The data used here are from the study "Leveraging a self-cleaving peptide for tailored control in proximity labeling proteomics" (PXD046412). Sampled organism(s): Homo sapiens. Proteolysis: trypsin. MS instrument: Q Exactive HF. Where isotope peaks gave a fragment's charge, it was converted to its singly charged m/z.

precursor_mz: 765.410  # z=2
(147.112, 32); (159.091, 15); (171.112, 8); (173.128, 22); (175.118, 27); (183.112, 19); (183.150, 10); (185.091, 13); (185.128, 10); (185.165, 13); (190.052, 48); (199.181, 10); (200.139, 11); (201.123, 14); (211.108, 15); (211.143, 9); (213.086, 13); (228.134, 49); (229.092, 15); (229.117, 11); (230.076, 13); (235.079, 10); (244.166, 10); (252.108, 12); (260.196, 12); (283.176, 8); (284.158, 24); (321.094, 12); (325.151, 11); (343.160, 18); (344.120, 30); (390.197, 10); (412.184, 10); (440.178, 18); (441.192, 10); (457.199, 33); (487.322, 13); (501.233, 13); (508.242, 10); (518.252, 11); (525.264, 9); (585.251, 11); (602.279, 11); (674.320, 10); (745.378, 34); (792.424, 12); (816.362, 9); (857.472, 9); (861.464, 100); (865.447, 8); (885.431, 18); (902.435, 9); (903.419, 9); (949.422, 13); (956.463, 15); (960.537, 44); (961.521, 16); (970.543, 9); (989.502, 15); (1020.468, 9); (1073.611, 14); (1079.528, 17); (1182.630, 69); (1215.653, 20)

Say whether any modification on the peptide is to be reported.
No, nothing to report.

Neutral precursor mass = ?
Neutral mass = 2 × (m/z − 1.00728) = 1528.805 Da.

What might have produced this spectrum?
LNNDLVGSTENLLK
P(correct): 0.99

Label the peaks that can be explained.
y1: 147.112
y2: 260.196
y4: 487.322
y8: 861.464
y9: 960.537
y10: 1073.611
b2: 228.134
b4: 457.199
b2-NH3: 211.108
b3-NH3: 325.151
b4-NH3: 440.178
a2: 200.139
int(NDL): 343.160
int(NND): 344.120

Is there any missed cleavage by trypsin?
No.

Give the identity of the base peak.
m/z 861.464 is identified as y8, representing the last 8 residues (GSTENLLK), charge 1+.

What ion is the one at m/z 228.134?
m/z: 228.134 | Ion: b2 | Description: the first 2 residues (LN), charge 1+